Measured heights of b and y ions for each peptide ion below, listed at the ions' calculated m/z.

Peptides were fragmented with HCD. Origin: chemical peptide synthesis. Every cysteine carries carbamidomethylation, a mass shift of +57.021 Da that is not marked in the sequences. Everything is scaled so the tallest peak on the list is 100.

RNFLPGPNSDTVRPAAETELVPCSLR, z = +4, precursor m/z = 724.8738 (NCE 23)
mass_to_charge=316.6629, rel_int=30, ann=y5++
mass_to_charge=366.1971, rel_int=5, ann=y6++
mass_to_charge=492.2565, rel_int=2, ann=b9++
mass_to_charge=531.3038, rel_int=7, ann=b4
mass_to_charge=535.2657, rel_int=2, ann=y4
mass_to_charge=549.7700, rel_int=1, ann=b10++
mass_to_charge=600.2938, rel_int=2, ann=b11++
mass_to_charge=608.3113, rel_int=2, ann=b17+++
mass_to_charge=632.3185, rel_int=100, ann=y5
mass_to_charge=641.9939, rel_int=3, ann=b18+++
mass_to_charge=673.3427, rel_int=2, ann=y12++
mass_to_charge=685.0081, rel_int=4, ann=b19+++
mass_to_charge=685.3780, rel_int=5, ann=b6
mass_to_charge=722.7028, rel_int=2, ann=b20+++
mass_to_charge=727.8786, rel_int=5, ann=b13++
mass_to_charge=731.3868, rel_int=13, ann=y6
mass_to_charge=738.0391, rel_int=1, ann=y20+++
mass_to_charge=789.3972, rel_int=3, ann=y22+++
mass_to_charge=811.9235, rel_int=1, ann=b15++
mass_to_charge=844.4709, rel_int=7, ann=y7
mass_to_charge=847.4421, rel_int=3, ann=b16++
mass_to_charge=911.9634, rel_int=13, ann=b17++
mass_to_charge=957.4911, rel_int=2, ann=y17++
mass_to_charge=962.4872, rel_int=5, ann=b18++
mass_to_charge=973.5135, rel_int=2, ann=y8
mass_to_charge=1001.0071, rel_int=1, ann=y18++
mass_to_charge=1027.0085, rel_int=49, ann=b19++
mass_to_charge=1074.5612, rel_int=2, ann=y9
mass_to_charge=1083.5505, rel_int=33, ann=b20++
mass_to_charge=1133.0847, rel_int=12, ann=b21++

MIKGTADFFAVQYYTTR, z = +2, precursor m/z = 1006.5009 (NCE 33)
mass_to_charge=175.1190, rel_int=18, ann=y1
mass_to_charge=245.1318, rel_int=14, ann=b2
mass_to_charge=276.1666, rel_int=7, ann=y2
mass_to_charge=373.2268, rel_int=6, ann=b3
mass_to_charge=377.2143, rel_int=13, ann=y3
mass_to_charge=430.2483, rel_int=16, ann=b4
mass_to_charge=531.2960, rel_int=9, ann=b5
mass_to_charge=540.2776, rel_int=16, ann=y4
mass_to_charge=602.3331, rel_int=3, ann=b6
mass_to_charge=703.3409, rel_int=23, ann=y5
mass_to_charge=717.3600, rel_int=12, ann=b7
mass_to_charge=831.3995, rel_int=39, ann=y6
mass_to_charge=864.4284, rel_int=2, ann=b8
mass_to_charge=884.4387, rel_int=100, ann=y15++
mass_to_charge=930.4680, rel_int=30, ann=y7
mass_to_charge=940.9807, rel_int=2, ann=y16++
mass_to_charge=1001.5051, rel_int=51, ann=y8
mass_to_charge=1148.5735, rel_int=52, ann=y9
mass_to_charge=1295.6418, rel_int=62, ann=y10
mass_to_charge=1410.6688, rel_int=37, ann=y11
mass_to_charge=1481.7059, rel_int=31, ann=y12
mass_to_charge=1582.7537, rel_int=13, ann=y13
mass_to_charge=1639.7751, rel_int=47, ann=y14
mass_to_charge=1767.8701, rel_int=3, ann=y15

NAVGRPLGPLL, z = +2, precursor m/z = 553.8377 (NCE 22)
mass_to_charge=132.1019, rel_int=35, ann=y1
mass_to_charge=186.0873, rel_int=68, ann=b2
mass_to_charge=285.1557, rel_int=73, ann=b3
mass_to_charge=342.1772, rel_int=3, ann=b4
mass_to_charge=342.2387, rel_int=12, ann=y3
mass_to_charge=383.2219, rel_int=2, ann=b8++
mass_to_charge=399.2602, rel_int=15, ann=y4
mass_to_charge=431.7483, rel_int=20, ann=b9++
mass_to_charge=461.2976, rel_int=26, ann=y9++
mass_to_charge=488.2903, rel_int=48, ann=b10++
mass_to_charge=496.8162, rel_int=11, ann=y10++
mass_to_charge=498.2783, rel_int=16, ann=b5
mass_to_charge=609.3970, rel_int=13, ann=y6
mass_to_charge=708.4152, rel_int=13, ann=b7
mass_to_charge=765.4366, rel_int=13, ann=b8
mass_to_charge=822.5196, rel_int=100, ann=y8
mass_to_charge=921.5880, rel_int=64, ann=y9
mass_to_charge=975.5734, rel_int=5, ann=b10